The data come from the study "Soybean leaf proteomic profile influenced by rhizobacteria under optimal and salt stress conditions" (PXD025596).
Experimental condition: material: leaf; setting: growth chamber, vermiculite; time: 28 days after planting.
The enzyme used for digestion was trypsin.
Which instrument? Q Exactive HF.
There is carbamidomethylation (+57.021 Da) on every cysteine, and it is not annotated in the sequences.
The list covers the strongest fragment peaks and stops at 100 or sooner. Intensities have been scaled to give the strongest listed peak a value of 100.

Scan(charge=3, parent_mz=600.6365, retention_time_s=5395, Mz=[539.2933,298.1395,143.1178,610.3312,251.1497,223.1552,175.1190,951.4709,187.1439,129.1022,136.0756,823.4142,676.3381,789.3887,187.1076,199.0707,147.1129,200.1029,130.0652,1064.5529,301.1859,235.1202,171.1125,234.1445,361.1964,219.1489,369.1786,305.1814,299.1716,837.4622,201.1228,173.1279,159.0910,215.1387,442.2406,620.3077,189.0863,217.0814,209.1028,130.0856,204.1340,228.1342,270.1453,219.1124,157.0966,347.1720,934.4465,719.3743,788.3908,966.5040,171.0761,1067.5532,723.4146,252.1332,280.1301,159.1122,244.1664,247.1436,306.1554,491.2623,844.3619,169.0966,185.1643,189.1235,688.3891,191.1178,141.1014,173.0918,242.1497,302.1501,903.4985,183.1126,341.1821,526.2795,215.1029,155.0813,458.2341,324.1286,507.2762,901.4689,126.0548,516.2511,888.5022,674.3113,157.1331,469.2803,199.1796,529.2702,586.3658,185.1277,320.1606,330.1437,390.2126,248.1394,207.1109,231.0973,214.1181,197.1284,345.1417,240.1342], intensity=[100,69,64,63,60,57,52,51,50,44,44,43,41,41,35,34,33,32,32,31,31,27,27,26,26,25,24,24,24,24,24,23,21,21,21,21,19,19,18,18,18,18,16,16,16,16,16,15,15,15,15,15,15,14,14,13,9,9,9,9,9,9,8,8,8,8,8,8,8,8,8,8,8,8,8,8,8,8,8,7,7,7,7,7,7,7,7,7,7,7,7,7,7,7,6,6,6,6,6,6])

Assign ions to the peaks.
y1 at 147.1129; y2 at 234.1445; y3 at 305.1814; y4 at 442.2406; y5 at 539.2933; y6 at 610.3312; y7 at 723.4146; y8 at 837.4622; y9 at 966.5040; y10 at 1067.5532; b2 at 217.0814; y1-H2O at 129.1022; y1-NH3 at 130.0856; b2-H2O at 199.0707; b3-H2O at 298.1395; b4-H2O at 369.1786; a2 at 189.0863; internal-VAQ at 299.1716; internal-FAT-H2O at 302.1501; internal-APH at 306.1554; internal-FAT at 320.1606; internal-TEN at 345.1417; internal-AQF at 347.1720

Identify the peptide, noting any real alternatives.
ESVAQFATENIAPHASK
Probability correct: 0.99
Probable co-eluting peptide: GLGMNVIAHDPYAPADR, charge 3, m/z 599.63; its peaks: b2 at 171.1125; y1 at 175.1190; b3 at 228.1342; y4 at 458.2341; y5 at 529.2702; y7 at 789.3887